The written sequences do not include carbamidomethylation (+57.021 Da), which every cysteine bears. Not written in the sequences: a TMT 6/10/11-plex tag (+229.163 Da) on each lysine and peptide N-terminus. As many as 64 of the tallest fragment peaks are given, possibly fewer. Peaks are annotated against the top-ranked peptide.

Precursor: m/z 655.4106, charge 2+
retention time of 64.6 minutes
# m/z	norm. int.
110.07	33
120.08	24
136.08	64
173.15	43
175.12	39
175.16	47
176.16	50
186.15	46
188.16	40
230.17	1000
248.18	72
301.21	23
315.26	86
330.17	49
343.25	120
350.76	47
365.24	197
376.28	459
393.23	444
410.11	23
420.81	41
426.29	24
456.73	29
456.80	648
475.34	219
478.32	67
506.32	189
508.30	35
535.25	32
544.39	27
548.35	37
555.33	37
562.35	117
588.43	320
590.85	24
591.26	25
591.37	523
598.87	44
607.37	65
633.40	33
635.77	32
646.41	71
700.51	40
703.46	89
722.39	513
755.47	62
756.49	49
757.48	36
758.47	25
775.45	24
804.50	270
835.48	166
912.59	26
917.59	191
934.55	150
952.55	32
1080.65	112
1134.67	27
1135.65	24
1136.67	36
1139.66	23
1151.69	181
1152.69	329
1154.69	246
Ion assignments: 376.28 y1 +K | 475.34 y2 +V | 588.43 y3 +I | 703.46 y4 +D | 804.50 y5 +T | 917.59 y6 +I | 393.23 b1 +Y | 506.32 b2 +I | 607.37 b3 +T | 722.39 b4 +D | 835.48 b5 +I | 934.55 b6 +V | 365.24 a1 | 478.32 a2 | 646.41 precursor-18^2 | 330.17 int ITD | 136.08 immonium Y | 230.17 tag ion
Putative IDs:
1) YITDIVK, probability 0.99
Modified residues: only the fixed ones; Molecular formula: C56[13C]8H106N10[15N]2O16; Precursor mass error: +0.6 ppm; Explained intensity: 55%; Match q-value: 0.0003; From protein: Small subunit processome component 20 homolog (Utp20, Q5XG71); Location: 1425-1431; Taxon: Mus musculus

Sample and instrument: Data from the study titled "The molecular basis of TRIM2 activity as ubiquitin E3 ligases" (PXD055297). Organisms in this study: Homo sapiens and Mus musculus. Experimental condition: method: TMT isobaric labelling, high pH reversed-phase fractionation, nanoLC-MS/MS DDA; fraction: fraction 3. The proteins had been digested by trypsin. Fragmented using HCD.